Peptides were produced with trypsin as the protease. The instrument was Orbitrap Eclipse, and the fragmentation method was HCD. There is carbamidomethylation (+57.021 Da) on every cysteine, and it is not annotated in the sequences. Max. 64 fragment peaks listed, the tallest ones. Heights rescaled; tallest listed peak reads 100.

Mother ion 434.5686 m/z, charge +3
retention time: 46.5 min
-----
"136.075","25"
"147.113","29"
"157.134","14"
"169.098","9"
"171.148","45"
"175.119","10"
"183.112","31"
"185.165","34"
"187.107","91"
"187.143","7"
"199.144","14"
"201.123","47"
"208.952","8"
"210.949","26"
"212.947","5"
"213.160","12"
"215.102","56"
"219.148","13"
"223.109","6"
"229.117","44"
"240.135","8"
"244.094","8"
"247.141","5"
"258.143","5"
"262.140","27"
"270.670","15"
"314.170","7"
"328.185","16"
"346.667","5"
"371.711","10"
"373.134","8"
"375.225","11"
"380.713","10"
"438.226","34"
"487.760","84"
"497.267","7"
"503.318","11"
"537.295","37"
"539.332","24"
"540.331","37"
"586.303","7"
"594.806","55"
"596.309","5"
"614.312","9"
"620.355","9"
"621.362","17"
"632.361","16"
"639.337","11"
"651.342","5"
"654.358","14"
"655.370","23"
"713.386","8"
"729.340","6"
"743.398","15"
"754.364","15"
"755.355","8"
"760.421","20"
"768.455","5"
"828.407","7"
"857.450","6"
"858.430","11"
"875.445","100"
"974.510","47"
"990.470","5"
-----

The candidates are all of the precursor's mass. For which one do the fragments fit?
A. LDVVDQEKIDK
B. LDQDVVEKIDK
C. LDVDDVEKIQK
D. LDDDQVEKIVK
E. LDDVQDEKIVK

Answer A: LDVVDQEKIDK. The b and y ions that match come to 15 for A, 8 for B, 7 for C, 4 for D and 4 for E.

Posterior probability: 99%
Labelled peaks: 147.113 (y1), 262.140 (y2), 375.225 (y3), 503.318 (y4), 632.361 (y5), 760.421 (y6), 380.713 (y6(2+)), 875.445 (y7), 438.226 (y7(2+)), 974.510 (y8), 487.760 (y8(2+)), 537.295 (y9(2+)), 594.806 (y10(2+)), 229.117 (b2), 328.185 (b3), 743.398 (y6-NH3), 371.711 (y6-H2O(2+)), 858.430 (y7-NH3), 201.123 (a2), 171.148 (int. VV-CO), 187.107 (int. DV-CO), 199.144 (int. VV), 215.102 (int. DV), 240.135 (int. EK-H2O), 244.094 (int. DQ), 258.143 (int. EK), 314.170 (int. DVV), 373.134 (int. DQE)